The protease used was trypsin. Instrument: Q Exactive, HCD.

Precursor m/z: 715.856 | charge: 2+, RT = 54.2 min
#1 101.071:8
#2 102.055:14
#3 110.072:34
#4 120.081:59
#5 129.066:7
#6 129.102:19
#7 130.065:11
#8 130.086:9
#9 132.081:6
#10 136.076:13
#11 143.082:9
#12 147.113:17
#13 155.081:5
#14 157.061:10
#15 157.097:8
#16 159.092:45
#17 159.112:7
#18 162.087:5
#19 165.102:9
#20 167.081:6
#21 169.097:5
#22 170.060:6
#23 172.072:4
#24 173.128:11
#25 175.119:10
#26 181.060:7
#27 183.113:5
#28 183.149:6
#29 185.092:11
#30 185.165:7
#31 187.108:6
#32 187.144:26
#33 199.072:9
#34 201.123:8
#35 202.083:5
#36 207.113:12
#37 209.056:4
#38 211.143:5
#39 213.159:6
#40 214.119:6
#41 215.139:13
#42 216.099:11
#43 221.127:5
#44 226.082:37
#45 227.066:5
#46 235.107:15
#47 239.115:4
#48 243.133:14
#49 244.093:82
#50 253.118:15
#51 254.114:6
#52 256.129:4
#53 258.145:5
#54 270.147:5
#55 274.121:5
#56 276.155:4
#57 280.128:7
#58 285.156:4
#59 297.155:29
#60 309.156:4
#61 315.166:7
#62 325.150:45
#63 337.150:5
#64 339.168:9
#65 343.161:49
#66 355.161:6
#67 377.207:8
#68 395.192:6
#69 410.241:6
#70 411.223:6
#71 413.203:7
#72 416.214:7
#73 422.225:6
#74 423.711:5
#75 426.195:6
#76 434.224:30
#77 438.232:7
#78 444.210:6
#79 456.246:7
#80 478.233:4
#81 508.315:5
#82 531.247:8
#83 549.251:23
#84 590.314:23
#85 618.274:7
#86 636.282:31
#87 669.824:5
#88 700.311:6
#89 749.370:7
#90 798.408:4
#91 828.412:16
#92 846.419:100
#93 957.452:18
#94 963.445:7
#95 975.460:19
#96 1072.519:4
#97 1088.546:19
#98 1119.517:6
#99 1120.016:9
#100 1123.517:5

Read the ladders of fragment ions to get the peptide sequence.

Precursor neutral mass is 1429.697 Da (m/z 715.856, charge state 2+).

y series, read from the C-terminus, beginning at water plus a proton (19.018):
y1 147.113: +128.095 = K
y2 276.155: +129.042 = E
y3 377.207: +101.052 = T
y4 434.224: +57.017 = G
y5 549.251: +115.027 = maybe D
y6 636.282: +87.031 = S
y7 749.370: +113.088 = L/I
y8 846.419: +97.049 = P
y9 975.460: +129.041 = E
y10 1088.546: +113.086 = L/I
Taking the last y ion from MH+ leaves 342.16 = a gap that this step does not resolve

b ladder from the N-terminus, baseline proton = 1.007:
b2 244.093: +243.086 = a gap (could be D + Q, or E + N, or G + W, in either order)
b3 343.161: +99.068 = V
b4 456.246: +113.085 = L/I

Combined: [243.086]VLEPLS[115.027]GTEK. These steps give only the mass of each gap. Mass does not tell L from I, so L stands for either.

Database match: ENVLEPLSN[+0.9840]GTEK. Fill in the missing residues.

243.086 Da is EN, whose residues add up to 243.086.
115.027 Da is N[+0.9840], whose residues add up to 115.027.
Its calculated mass is 1429.694 Da, and the precursor gives 1429.697.

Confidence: near certain
Fragment matches:
a1: 102.055
y1-H2O: 129.102
y1-NH3: 130.086
y1: 147.113
int LS-CO: 173.128
int LS-H2O: 183.113
int PL-CO: 183.149
int VL-CO: 185.165
int LS: 201.123
int PL: 211.143
int VL: 213.159
int NV: 214.119
int LE-CO: 215.139
a2: 216.099
b2-H2O: 226.082
b2-NH3: 227.066
int LE: 243.133
b2: 244.093
y2-H2O: 258.145
y2: 276.155
a3: 315.166
b3-H2O: 325.150
b3: 343.161
y3: 377.207
int PLSN[+0.9840]: 413.203
y4-H2O: 416.214
y8++: 423.711
y4: 434.224
b4-H2O: 438.232
b4: 456.246
y5: 549.251
y6-H2O: 618.274
y6: 636.282
y7: 749.370
y8-H2O: 828.412
y8: 846.419
y9-H2O: 957.452
y9: 975.460
y10: 1088.546